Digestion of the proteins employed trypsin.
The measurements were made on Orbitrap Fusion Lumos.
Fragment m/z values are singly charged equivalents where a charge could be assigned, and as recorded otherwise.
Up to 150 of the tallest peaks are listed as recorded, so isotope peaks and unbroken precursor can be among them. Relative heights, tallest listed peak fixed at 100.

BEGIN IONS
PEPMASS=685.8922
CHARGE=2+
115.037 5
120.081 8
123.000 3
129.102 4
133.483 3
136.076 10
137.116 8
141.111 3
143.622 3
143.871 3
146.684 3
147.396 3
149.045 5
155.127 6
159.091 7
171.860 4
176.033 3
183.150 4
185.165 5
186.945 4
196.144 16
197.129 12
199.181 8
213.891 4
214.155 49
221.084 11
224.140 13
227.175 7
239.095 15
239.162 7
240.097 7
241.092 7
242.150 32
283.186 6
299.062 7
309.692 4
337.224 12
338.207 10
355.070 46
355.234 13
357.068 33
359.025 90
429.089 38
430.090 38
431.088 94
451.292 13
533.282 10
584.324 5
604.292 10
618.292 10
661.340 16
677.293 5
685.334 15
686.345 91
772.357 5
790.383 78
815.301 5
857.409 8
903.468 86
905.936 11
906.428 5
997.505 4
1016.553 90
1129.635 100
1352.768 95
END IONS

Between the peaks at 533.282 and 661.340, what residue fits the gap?
Observed difference: 128.058. Matching residue: glutamine (Q). Residue mass: 128.059.

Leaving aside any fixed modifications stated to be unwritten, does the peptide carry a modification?
Reportable modification: yes; a heavy SILAC label on K11.

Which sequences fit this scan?
QIILLEQSYQK(+8.01) - 99%

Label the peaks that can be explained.
136.076 [imm. Y]; 137.116 [y1-18]; 155.127 [y1]; 199.181 [int II-28]; 214.155 [a2]; 224.140 [b2-18]; 227.175 [int II]; 242.150 [b2]; 283.186 [y2]; 337.224 [b3-18]; 338.207 [b3-17]; 355.234 [b3]; 451.292 [b4-17]; 533.282 [y4]; 661.340 [y5]; 790.383 [y6]; 903.468 [y7]; 1016.553 [y8]; 1129.635 [y9]

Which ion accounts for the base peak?
m/z 1129.635, ion y9, the last 9 residues (ILLEQSYQK), charge 1+.